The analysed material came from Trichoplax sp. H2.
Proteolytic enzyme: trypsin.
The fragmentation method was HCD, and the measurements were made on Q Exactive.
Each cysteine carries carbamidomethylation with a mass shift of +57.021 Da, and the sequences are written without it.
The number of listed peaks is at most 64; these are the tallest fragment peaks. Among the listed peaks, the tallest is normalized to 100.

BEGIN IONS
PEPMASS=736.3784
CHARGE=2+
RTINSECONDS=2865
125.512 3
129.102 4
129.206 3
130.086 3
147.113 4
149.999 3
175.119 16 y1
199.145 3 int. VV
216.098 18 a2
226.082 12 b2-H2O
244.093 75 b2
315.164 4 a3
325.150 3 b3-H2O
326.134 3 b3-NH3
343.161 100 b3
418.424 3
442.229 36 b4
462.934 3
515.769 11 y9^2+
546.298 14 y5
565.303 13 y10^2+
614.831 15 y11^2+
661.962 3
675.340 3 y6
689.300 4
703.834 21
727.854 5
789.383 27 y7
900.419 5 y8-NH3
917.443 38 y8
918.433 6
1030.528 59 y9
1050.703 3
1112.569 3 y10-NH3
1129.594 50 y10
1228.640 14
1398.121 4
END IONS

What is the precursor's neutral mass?
1470.742 Da, i.e. (m/z − 1.00728) × 2.

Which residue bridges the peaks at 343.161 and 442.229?
gap=99.068; residue=valine (V); residue mass=99.068

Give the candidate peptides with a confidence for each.
#1 NEVVIQNEGGKER (confident)